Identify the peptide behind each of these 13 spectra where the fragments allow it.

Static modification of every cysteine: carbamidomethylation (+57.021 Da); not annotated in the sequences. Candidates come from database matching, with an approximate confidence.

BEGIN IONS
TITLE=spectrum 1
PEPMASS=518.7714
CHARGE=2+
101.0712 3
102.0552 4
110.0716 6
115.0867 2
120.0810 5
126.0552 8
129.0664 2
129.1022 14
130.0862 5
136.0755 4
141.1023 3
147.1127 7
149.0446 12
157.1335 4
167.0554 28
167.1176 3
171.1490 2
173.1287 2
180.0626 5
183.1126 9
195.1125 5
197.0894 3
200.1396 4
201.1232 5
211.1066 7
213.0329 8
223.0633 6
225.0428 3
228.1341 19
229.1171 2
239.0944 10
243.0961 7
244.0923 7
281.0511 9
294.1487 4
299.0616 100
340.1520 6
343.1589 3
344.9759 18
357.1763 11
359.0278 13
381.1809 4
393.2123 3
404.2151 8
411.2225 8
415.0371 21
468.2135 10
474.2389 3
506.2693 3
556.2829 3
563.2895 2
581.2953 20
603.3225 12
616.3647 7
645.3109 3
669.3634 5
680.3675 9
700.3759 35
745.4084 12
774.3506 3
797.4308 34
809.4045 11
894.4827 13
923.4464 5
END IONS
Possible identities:
  LNEVLSSM(ox)K - 99%
Ions assigned: 147.1127 = y1 +K | 294.1487 = y2 +M(ox) | 381.1809 = y3 +S | 468.2135 = y4 +S | 581.2953 = y5 +L | 680.3675 = y6 +V | 809.4045 = y7 +E | 923.4464 = y8 +N | 228.1341 = b2 +LN | 357.1763 = b3 +E | 129.1022 = y1-18 | 130.0862 = y1-17 | 404.2151 = y4-64 | 563.2895 = y5-18 | 616.3647 = y6-64 | 745.4084 = y7-64 | 211.1066 = b2-17 | 340.1520 = b3-17 | 200.1396 = a2 | 102.0552 = imm(E)

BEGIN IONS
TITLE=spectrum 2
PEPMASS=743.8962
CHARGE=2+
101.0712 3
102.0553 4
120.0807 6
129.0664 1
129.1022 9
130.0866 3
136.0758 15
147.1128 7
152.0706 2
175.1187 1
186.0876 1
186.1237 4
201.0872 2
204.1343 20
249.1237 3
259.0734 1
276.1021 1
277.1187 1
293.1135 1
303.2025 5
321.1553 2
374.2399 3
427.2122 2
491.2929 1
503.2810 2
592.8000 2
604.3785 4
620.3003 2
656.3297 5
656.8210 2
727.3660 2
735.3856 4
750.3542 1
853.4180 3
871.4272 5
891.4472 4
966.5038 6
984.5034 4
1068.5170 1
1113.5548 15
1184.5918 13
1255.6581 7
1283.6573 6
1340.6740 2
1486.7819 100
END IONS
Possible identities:
  RIGEAEAGSIEAVGK - 99%
Ions assigned: 147.1128 = y1 +K | 204.1343 = y2 +G | 303.2025 = y3 +V | 374.2399 = y4 +A | 503.2810 = y5 +E | 656.3297 = b6 | 727.3660 = b7 +A | 871.4272 = b9 +GS | 984.5034 = b10 +I | 1113.5548 = b11 +E | 1184.5918 = b12 +A | 592.8000 = b12^2 | 1283.6573 = b13 +V | 1340.6740 = b14 +G | 129.1022 = y1-18 | 130.0866 = y1-17 | 186.1237 = y2-18 | 853.4180 = b9-18 | 427.2122 = b9-18^2 | 966.5038 = b10-18 | 1255.6581 = a13 | 735.3856 = p-17^2 | 1486.7819 = p | 102.0553 = imm(E)

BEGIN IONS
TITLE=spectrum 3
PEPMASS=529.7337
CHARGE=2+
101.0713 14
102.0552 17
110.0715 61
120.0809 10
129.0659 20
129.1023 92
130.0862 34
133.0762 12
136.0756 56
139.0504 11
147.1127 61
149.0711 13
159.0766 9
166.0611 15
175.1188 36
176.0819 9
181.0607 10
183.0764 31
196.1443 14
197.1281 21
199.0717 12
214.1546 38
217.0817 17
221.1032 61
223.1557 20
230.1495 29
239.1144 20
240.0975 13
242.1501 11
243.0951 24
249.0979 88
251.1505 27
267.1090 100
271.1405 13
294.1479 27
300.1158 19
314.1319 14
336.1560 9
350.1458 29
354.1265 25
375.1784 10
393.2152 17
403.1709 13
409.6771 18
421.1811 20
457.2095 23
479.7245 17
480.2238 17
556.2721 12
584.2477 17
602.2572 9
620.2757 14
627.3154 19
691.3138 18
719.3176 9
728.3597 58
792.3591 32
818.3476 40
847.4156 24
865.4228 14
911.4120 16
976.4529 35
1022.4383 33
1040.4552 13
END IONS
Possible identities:
  EHTAYYM(ox)K - 99%
Ions assigned: 147.1127 = y1 +K | 294.1479 = y2 +M(ox) | 457.2095 = y3 +Y | 620.2757 = y4 +Y | 691.3138 = y5 +A | 792.3591 = y6 +T | 267.1090 = b2 +EH | 602.2572 = b5 +TAY | 129.1023 = y1-18 | 130.0862 = y1-17 | 230.1495 = y2-64 | 393.2152 = y3-64 | 627.3154 = y5-64 | 728.3597 = y6-64 | 865.4228 = y7-64 | 911.4120 = y7-18 | 249.0979 = b2-18 | 350.1458 = b3-18 | 421.1811 = b4-18 | 584.2477 = b5-18 | 102.0552 = a1 | 239.1144 = a2 | 336.1560 = int(TAY) | 110.0715 = imm(H) | 136.0756 = imm(Y)

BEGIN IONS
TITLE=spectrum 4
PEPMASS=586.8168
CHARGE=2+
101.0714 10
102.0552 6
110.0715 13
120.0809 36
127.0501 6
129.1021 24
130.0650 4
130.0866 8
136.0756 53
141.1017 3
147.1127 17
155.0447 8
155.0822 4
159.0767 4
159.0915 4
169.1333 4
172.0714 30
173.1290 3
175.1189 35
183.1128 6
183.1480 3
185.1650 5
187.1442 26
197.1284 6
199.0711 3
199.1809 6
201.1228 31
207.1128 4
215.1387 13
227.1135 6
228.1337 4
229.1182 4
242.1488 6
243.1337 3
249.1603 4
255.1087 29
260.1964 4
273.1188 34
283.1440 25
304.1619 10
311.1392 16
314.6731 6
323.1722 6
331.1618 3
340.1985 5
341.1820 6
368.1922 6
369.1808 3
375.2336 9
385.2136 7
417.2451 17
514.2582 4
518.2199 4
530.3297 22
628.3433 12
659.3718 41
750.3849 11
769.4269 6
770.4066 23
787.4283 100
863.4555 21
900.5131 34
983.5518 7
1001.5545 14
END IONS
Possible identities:
  GNTLQEILER - 99%
Ions assigned: 175.1189 = y1 +R | 304.1619 = y2 +E | 417.2451 = y3 +L | 530.3297 = y4 +I | 659.3718 = y5 +E | 787.4283 = y6 +Q | 900.5131 = y7 +L | 1001.5545 = y8 +T | 172.0714 = b2 +GN | 273.1188 = b3 +T | 514.2582 = b5 +LQ | 769.4269 = y6-18 | 770.4066 = y6-17 | 385.2136 = y6-18^2 | 983.5518 = y8-18 | 155.0447 = b2-17 | 255.1087 = b3-18 | 368.1922 = b4-18 | 369.1808 = b4-17 | 187.1442 = int(TL-28) | 197.1284 = int(TL-18) | 215.1387 = int(TL) | 242.1488 = int(LQ) | 243.1337 = int(EI) | 101.0714 = imm(Q) | 102.0552 = imm(E)

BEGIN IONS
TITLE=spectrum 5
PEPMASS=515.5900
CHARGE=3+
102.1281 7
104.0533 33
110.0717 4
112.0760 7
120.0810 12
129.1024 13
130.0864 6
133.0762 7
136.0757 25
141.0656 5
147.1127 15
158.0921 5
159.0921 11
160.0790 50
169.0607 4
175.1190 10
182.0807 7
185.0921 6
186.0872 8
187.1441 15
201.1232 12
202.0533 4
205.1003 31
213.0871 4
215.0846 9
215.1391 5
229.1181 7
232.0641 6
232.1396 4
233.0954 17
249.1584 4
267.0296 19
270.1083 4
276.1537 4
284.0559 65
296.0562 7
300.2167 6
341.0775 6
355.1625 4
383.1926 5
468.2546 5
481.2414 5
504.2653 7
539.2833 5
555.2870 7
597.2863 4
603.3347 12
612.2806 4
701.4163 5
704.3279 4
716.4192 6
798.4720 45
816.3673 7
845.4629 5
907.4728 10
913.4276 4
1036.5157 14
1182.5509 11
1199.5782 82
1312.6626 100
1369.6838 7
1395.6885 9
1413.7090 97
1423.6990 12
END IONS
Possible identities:
  MTIYERENYLGR - 99%
Ions assigned: 175.1190 = y1 +R | 232.1396 = y2 +G | 907.4728 = y7 | 1036.5157 = y8 +E | 1199.5782 = y9 +Y | 1312.6626 = y10 +I | 1413.7090 = y11 +T | 233.0954 = b2 +MT | 158.0921 = y1-17 | 1182.5509 = y9-17 | 1395.6885 = y11-18 | 215.0846 = b2-18 | 205.1003 = a2 | 187.1441 = int(TI-28) | 215.1391 = int(TI) | 104.0533 = imm(M) | 136.0757 = imm(Y)

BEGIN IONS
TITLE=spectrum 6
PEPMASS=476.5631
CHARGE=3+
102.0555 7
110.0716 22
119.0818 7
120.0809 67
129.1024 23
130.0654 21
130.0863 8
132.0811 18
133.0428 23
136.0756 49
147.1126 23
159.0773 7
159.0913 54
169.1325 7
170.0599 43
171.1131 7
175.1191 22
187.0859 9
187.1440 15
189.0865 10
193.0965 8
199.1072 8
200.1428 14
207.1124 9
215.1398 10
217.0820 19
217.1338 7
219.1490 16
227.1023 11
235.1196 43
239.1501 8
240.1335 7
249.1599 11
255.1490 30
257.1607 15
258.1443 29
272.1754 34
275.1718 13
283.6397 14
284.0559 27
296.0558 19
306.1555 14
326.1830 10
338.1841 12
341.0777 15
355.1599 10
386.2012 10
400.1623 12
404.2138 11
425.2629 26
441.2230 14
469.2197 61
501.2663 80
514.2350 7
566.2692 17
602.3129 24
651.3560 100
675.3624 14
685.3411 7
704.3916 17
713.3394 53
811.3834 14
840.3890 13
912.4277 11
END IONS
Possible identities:
  WLTDTCPEHLR - 99%
Ions assigned: 175.1191 = y1 +R | 425.2629 = y3 +HL | 651.3560 = y5 +PE | 326.1830 = y5^2 | 811.3834 = y6 +C | 912.4277 = y7 +T | 514.2350 = y8^2 +D | 272.1754 = a2 | 102.0555 = imm(E) | 110.0716 = imm(H) | 133.0428 = imm(C(cam)) | 159.0913 = imm(W)

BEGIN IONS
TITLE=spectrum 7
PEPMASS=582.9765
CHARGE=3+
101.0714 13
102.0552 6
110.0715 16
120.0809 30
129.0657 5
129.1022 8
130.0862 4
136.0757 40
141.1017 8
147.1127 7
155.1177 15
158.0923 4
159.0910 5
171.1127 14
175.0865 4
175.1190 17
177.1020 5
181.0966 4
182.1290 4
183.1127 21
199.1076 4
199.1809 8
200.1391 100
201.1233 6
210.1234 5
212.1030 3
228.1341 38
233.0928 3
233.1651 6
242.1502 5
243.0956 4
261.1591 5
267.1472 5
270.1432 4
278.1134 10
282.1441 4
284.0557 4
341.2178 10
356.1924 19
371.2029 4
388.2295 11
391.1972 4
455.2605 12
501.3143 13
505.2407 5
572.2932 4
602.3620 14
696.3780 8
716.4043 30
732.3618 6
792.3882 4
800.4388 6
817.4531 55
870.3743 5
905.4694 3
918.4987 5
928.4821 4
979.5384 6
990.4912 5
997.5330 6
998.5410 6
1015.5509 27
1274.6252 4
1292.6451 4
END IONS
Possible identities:
  NIQVYNPTTNTLNVR - 99%
Ions assigned: 175.1190 = y1 +R | 388.2295 = y3 +NV | 501.3143 = y4 +L | 602.3620 = y5 +T | 716.4043 = y6 +N | 817.4531 = y7 +T | 918.4987 = y8 +T | 1015.5509 = y9 +P | 228.1341 = b2 +NI | 356.1924 = b3 +Q | 455.2605 = b4 +V | 732.3618 = b6 +YN | 158.0923 = y1-17 | 371.2029 = y3-17 | 997.5330 = y9-18 | 210.1234 = b2-18 | 200.1391 = a2 | 171.1127 = int(PT-28) | 181.0966 = int(PT-18) | 199.1076 = int(PT) | 212.1030 = int(NP) | 242.1502 = int(IQ) | 278.1134 = int(YN) | 341.2178 = int(IQV) | 391.1972 = int(QVY) | 505.2407 = int(QVYN) | 101.0714 = imm(Q) | 136.0757 = imm(Y) | 998.5410 = y9-18 M+1

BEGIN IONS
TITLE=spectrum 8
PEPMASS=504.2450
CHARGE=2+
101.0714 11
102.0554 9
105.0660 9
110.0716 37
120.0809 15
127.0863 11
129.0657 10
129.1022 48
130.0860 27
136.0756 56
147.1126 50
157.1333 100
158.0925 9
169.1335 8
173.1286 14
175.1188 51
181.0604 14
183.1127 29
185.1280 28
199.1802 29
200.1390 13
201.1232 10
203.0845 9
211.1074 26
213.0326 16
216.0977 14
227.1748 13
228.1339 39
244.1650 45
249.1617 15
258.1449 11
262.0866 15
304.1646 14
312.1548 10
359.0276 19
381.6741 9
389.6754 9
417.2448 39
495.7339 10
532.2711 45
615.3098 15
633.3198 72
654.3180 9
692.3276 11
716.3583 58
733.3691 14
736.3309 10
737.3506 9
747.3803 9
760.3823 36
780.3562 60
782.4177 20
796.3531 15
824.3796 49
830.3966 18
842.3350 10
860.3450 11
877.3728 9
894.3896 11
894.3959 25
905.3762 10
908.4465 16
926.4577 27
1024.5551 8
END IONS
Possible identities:
  LNM(ox)TDIER - 99%
Ions assigned: 175.1188 = y1 +R | 304.1646 = y2 +E | 417.2448 = y3 +I | 532.2711 = y4 +D | 633.3198 = y5 +T | 780.3562 = y6 +M(ox) | 894.3959 = y7 +N | 228.1339 = b2 +LN | 158.0925 = y1-17 | 615.3098 = y5-18 | 716.3583 = y6-64 | 381.6741 = y6-18^2 | 830.3966 = y7-64 | 877.3728 = y7-17 | 211.1074 = b2-17 | 200.1390 = a2 | 495.7339 = p-17^2 | 102.0554 = imm(E)

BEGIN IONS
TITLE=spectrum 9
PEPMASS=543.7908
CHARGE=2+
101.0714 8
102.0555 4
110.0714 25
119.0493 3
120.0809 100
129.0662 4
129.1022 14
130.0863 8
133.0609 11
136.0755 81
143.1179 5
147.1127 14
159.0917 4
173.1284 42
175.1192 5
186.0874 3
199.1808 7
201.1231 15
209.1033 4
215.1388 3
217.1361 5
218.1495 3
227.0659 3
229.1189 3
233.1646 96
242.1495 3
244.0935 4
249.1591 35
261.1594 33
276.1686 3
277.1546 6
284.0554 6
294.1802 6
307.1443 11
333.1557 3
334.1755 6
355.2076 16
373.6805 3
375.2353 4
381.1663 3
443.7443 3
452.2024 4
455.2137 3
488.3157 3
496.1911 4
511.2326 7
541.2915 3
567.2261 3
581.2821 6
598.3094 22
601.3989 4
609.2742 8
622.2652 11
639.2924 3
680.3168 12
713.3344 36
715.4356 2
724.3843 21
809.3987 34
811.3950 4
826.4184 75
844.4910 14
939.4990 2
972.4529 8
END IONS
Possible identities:
  FIIDGWHAK - 99%
Ions assigned: 147.1127 = y1 +K | 218.1495 = y2 +A | 355.2076 = y3 +H | 541.2915 = y4 +W | 598.3094 = y5 +G | 713.3344 = y6 +D | 826.4184 = y7 +I | 939.4990 = y8 +I | 261.1594 = b2 +FI | 129.1022 = y1-18 | 130.0863 = y1-17 | 201.1231 = y2-17 | 581.2821 = y5-17 | 809.3987 = y7-17 | 233.1646 = a2 | 209.1033 = int(HA) | 229.1189 = int(ID) | 381.1663 = int(GWH) | 452.2024 = int(GWHA) | 496.1911 = int(DGWH) | 110.0714 = imm(H) | 120.0809 = imm(F) | 159.0917 = imm(W)

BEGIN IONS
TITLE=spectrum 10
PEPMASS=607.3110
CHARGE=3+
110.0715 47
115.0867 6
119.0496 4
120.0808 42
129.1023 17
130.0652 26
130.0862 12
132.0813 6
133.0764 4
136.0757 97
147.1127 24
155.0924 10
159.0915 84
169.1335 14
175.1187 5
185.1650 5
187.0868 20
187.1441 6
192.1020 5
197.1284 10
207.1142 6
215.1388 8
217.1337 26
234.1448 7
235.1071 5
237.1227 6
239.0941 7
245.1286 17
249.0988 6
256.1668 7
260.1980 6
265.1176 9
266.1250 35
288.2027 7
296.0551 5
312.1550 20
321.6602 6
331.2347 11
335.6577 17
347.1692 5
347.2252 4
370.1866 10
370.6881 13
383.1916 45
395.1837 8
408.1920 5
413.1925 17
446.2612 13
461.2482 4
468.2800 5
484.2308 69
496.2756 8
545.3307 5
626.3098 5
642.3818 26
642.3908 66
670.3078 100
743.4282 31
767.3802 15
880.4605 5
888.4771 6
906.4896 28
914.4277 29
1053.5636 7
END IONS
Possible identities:
  HQFAWPFYTPVDAIK - 99%
Ions assigned: 147.1127 = y1 +K | 260.1980 = y2 +I | 331.2347 = y3 +A | 446.2612 = y4 +D | 545.3307 = y5 +V | 642.3818 = y6 +P | 743.4282 = y7 +T | 906.4896 = y8 +Y | 1053.5636 = y9 +F | 266.1250 = b2 +HQ | 413.1925 = b3 +F | 484.2308 = b4 +A | 670.3078 = b5 +W | 335.6577 = b5^2 | 914.4277 = b7 +PF | 129.1023 = y1-18 | 130.0862 = y1-17 | 888.4771 = y8-18 | 249.0988 = b2-17 | 395.1837 = b3-18 | 169.1335 = int(PV-28) | 197.1284 = int(PV) | 217.1337 = int(PF-28) | 237.1227 = int(YT-28) | 245.1286 = int(PF) | 265.1176 = int(YT) | 312.1550 = int(PVD) | 347.1692 = int(QFA) | 383.1916 = int(PVDA) | 408.1920 = int(PFY) | 496.2756 = int(PVDAI) | 110.0715 = imm(H) | 120.0808 = imm(F) | 136.0757 = imm(Y) | 159.0915 = imm(W)

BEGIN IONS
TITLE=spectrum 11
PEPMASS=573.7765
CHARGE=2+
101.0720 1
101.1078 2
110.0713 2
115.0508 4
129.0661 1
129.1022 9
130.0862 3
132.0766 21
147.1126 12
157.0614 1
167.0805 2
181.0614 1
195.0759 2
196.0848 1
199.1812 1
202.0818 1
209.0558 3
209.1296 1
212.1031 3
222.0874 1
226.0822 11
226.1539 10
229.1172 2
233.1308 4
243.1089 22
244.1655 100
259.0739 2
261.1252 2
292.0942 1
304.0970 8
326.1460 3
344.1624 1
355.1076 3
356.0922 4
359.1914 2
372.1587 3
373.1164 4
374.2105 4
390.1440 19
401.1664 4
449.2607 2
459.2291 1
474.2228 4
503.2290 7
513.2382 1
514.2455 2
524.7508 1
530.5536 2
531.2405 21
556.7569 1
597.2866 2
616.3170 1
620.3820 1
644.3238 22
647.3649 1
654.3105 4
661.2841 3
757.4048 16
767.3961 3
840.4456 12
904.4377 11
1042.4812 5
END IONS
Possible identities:
  NQM(ox)IIGDDPK - 55%
  NQM(ox)LLGDDPK - 40%
Ions assigned for the first candidate: 147.1126 = y1 +K | 244.1655 = y2 +P | 359.1914 = y3 +D | 474.2228 = y4 +D | 531.2405 = y5 +G | 644.3238 = y6 +I | 757.4048 = y7 +I | 904.4377 = y8 +M(ox) | 243.1089 = b2 +NQ | 390.1440 = b3 +M(ox) | 503.2290 = b4 +I | 616.3170 = b5 +I | 129.1022 = y1-18 | 130.0862 = y1-17 | 226.1539 = y2-18 | 840.4456 = y8-64 | 226.0822 = b2-17 | 326.1460 = b3-64 | 373.1164 = b3-17 | 233.1308 = int(M(ox)I-28) | 261.1252 = int(M(ox)I) | 374.2105 = int(M(ox)II) | 401.1664 = int(IGDD) | 101.0720 = imm(Q) | 101.1078 = imm(K)

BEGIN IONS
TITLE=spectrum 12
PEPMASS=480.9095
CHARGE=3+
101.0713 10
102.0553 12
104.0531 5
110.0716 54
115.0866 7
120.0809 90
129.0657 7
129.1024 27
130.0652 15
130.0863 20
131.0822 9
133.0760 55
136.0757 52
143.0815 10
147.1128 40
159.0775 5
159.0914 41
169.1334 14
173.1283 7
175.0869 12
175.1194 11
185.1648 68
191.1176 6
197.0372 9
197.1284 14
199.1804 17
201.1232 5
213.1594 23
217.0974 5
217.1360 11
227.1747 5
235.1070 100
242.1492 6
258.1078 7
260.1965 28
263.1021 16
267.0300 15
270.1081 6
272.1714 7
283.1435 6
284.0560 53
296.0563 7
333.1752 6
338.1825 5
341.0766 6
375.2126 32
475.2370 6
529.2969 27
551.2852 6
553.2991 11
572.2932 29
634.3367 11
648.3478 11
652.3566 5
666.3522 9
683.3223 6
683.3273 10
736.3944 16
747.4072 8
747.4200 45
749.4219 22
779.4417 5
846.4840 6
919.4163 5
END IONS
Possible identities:
  DFAAEQIHPGDLK - 99%
Ions assigned: 147.1128 = y1 +K | 260.1965 = y2 +L | 529.2969 = y5 +PGD | 666.3522 = y6 +H | 779.4417 = y7 +I | 263.1021 = b2 +DF | 129.1024 = y1-18 | 130.0863 = y1-17 | 648.3478 = y6-18 | 235.1070 = a2 | 475.2370 = p-17^3 | 270.1081 = int(PGD) | 101.0713 = imm(Q) | 102.0553 = imm(E) | 110.0716 = imm(H) | 120.0809 = imm(F)

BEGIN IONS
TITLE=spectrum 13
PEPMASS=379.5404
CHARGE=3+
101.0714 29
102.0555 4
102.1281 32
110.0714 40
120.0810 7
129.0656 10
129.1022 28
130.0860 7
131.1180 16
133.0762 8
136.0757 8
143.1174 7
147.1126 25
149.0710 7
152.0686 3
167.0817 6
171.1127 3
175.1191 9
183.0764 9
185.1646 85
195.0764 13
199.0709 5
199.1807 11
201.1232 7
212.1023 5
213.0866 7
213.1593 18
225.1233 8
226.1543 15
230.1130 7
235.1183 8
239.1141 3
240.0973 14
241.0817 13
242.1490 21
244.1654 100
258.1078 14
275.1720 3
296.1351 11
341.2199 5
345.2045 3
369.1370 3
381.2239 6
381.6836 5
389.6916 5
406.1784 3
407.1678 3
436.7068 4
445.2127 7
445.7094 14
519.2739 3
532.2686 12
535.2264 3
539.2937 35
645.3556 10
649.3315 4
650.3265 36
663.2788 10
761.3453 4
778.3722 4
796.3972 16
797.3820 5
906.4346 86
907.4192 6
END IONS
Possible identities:
  VLQEQGTHPK - 99%
Ions assigned: 147.1126 = y1 +K | 244.1654 = y2 +P | 381.2239 = y3 +H | 539.2937 = y5 +GT | 796.3972 = y7 +EQ | 519.2739 = y9^2 +LQ | 213.1593 = b2 +VL | 341.2199 = b3 +Q | 129.1022 = y1-18 | 130.0860 = y1-17 | 226.1543 = y2-18 | 650.3265 = y6-17 | 389.6916 = y7-18^2 | 906.4346 = y8-18 | 907.4192 = y8-17 | 185.1646 = a2 | 230.1130 = int(QE-28) | 235.1183 = int(HP) | 239.1141 = int(TH) | 240.0973 = int(QE-18) | 242.1490 = int(LQ) | 258.1078 = int(QE) | 296.1351 = int(GTH) | 101.0714 = imm(Q) | 102.0555 = imm(E) | 110.0714 = imm(H)

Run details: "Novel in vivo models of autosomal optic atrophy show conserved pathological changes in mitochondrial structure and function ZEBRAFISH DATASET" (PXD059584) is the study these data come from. The sample is from Danio rerio. The study tests how loss of Opa1, the gene behind autosomal optic atrophy, affects mitochondrial proteins in vivo, using zebrafish opa1 crispant larvae. Heads of opa1 crispant and buffer-injected control larvae at about 123 hours post fertilisation were compared by label-free proteomics. Proteolysis: trypsin. Instrument = Q Exactive. The software merged each recognised isotope cluster into one peak at charge 1.